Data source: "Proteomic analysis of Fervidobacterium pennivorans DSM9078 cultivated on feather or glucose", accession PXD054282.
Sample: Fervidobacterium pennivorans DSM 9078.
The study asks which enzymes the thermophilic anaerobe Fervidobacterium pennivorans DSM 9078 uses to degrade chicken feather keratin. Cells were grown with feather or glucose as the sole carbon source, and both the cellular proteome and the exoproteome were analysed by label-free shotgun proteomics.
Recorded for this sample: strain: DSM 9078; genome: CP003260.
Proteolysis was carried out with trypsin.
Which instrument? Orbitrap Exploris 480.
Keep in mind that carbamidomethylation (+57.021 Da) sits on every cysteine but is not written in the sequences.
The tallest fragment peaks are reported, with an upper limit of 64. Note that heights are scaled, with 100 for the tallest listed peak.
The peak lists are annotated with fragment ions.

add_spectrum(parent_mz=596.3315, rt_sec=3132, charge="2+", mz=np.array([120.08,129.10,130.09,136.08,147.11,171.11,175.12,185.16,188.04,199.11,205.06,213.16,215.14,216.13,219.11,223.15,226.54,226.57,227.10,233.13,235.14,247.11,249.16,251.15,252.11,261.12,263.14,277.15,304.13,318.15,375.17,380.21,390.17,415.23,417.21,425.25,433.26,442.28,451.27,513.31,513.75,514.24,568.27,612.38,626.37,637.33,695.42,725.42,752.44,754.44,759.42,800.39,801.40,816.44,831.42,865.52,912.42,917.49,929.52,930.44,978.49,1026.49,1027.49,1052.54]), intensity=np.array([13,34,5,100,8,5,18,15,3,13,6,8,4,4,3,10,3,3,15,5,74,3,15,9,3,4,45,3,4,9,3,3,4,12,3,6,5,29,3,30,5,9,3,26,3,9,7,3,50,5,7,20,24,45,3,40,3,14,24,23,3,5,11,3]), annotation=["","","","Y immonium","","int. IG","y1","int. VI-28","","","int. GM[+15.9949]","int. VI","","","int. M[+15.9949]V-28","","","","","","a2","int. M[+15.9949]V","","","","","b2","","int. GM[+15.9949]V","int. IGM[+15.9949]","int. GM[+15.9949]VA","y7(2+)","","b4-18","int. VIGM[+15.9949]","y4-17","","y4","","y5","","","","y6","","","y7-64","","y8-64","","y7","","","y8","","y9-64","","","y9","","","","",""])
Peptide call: YVIGM[+15.9949]VAPAVR, 99%
Mods: oxidation on M5
Chemical formula: C54H90N14O14S
Theoretical neutral mass: 1190.6482 Da
Error: +0.2 ppm
Matched intensity: 65%
Bond coverage: 7 of 10
Order not shown by the fragments: Y1-V2, P8-V10
Probable second peptide in the scan: YPEYGEYIR [z=2] - b2 261.12, b3 390.17, y3 451.27, y5 637.33, y6 800.39, y8 1026.49